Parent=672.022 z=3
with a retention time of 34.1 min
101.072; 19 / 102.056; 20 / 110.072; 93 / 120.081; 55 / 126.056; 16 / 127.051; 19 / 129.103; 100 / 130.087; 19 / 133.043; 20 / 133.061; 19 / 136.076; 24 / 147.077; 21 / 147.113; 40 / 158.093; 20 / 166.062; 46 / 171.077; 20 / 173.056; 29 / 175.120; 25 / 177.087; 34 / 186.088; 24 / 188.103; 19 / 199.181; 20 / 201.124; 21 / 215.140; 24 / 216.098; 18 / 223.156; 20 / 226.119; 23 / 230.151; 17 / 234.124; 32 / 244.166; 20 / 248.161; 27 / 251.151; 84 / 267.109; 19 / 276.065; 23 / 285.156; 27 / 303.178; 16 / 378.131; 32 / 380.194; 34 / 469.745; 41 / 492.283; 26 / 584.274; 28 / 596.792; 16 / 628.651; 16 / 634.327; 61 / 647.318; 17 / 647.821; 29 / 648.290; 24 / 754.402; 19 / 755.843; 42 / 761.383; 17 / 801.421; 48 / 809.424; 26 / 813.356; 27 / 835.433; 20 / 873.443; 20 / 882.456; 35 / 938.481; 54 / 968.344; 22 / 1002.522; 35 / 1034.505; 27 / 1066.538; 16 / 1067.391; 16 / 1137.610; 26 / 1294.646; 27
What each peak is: 101.07: immonium Q, 102.06: immonium E, 110.07: immonium H, 158.09: y1-NH3, 175.12: y1, 223.16: a2, 251.15: b2, 303.18: y2, 380.19: b3, 469.75: y8++, 634.33: y16+++, 801.42: y7, 809.42: y14-NH3++, 835.43: b7, 873.44: y15-H2O++, 882.46: y15++, 938.48: y8, 1066.54: y9, 1294.65: y11
Proposed sequence: IHEQLVDLQHENAALQR
Posterior probability: 0.99
Modified residues: none | Formula: C86H140N28O28 | Monoisotopic mass: 2013.0392 Da | Intensity explained: 36% | Bond coverage: 10 of 16 | From protein: Major antigen-like (LOC116302483, A0A6P8IMP2) | Location: 1270-1286 | Precursor neutral mass: 2013.044 Da | Specificity: one end was not made by the enzyme | Residues whose order the peaks leave open: Q4-V6, E11-L15

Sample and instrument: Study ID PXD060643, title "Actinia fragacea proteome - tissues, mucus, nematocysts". The sample material stems from Actinia fragacea. Experimental condition: extract: SDT buffer protein extract, trypsin digest. The digestion used trypsin. Data were collected with HCD fragmentation on Q Exactive HF.